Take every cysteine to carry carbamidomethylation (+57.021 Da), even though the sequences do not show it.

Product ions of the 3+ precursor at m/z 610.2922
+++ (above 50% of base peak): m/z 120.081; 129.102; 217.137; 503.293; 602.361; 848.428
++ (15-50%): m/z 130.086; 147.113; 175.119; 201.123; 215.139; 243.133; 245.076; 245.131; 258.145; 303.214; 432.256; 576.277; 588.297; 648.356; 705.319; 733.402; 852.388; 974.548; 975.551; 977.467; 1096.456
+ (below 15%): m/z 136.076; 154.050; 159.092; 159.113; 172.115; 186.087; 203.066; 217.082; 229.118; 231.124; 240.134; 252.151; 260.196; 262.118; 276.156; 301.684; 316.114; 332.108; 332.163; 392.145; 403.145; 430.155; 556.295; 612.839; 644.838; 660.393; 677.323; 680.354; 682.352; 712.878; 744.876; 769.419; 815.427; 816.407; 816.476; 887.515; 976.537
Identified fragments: 120.081 [imm. F], 175.119 [y1], 186.087 [internal-NA], 217.082 [internal-DE-CO], 240.134 [internal-EK-H2O], 245.076 [internal-DE], 252.151 [y4^2+], 258.145 [internal-EK], 262.118 [internal-FN], 301.684 [y5^2+], 303.214 [y2], 316.114 [internal-ADE], 392.145 [internal-DEF], 430.155 [internal-NADE], 432.256 [y3], 503.293 [y4], 576.277 [b5], 602.361 [y5], 677.323 [a6], 705.319 [b6], 733.402 [y6], 848.428 [y7], 852.388 [b7], 977.467 [y8], 1096.456 [b9]
Candidate: KFNADEFEDMVAEKR
Reliability: 0.99
PTMs: none; Protein: Large ribosomal subunit protein uL16 (RPL10, P27635); Position in protein: 175-189; Order taken from the database: K1-D5

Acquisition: The origin of the sample is Homo sapiens. Experimental condition: clinical group: histologically normal; time: fetal; material: liver; extract: basic reversed-phase peptide fractionation; method: basic reversed-phase fractionation, LTQ Orbitrap Elite; fraction: 31. Fragmentation type: HCD.